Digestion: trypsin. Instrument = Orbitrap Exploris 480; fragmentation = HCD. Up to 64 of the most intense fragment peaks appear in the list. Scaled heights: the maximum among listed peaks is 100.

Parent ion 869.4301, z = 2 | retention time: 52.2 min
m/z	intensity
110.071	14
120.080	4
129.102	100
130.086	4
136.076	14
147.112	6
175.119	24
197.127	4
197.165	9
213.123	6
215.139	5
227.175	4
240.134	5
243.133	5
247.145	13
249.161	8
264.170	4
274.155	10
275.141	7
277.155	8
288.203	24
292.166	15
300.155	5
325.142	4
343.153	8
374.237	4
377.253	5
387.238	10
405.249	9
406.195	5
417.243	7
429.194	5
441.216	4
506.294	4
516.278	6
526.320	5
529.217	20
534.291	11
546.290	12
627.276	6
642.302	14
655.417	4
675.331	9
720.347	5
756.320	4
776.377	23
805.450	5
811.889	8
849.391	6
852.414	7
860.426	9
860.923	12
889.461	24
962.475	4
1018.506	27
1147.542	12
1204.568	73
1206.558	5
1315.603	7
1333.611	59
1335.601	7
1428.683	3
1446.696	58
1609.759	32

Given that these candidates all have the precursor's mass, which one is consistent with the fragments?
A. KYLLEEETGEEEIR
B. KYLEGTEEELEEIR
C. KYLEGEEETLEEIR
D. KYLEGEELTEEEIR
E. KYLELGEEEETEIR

D.

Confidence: secure
Matched peaks: immonium Y at 136.076, y1 at 175.119, LT-H2O internal at 197.127, LT internal at 215.139, LE internal at 243.133, YL-CO internal at 249.161, a2 at 264.170, b2-H2O at 274.155, b2-NH3 at 275.141, YL internal at 277.155, y2 at 288.203, b2 at 292.166, LEG internal at 300.155, a3 at 377.253, b3-H2O at 387.238, b3 at 405.249, YLE internal at 406.195, y3 at 417.243, LEGE internal at 429.194, a4 at 506.294, b4-H2O at 516.278, b4 at 534.291, y4 at 546.290, y5 at 675.331, y6 at 776.377, b7 at 849.391, precursor-H2O^2 at 860.426, precursor-NH3^2 at 860.923, y7 at 889.461, b8 at 962.475, y8 at 1018.506, y9 at 1147.542, y10 at 1204.568, y11-H2O at 1315.603, y11 at 1333.611, y12-H2O at 1428.683, y12 at 1446.696, y13 at 1609.759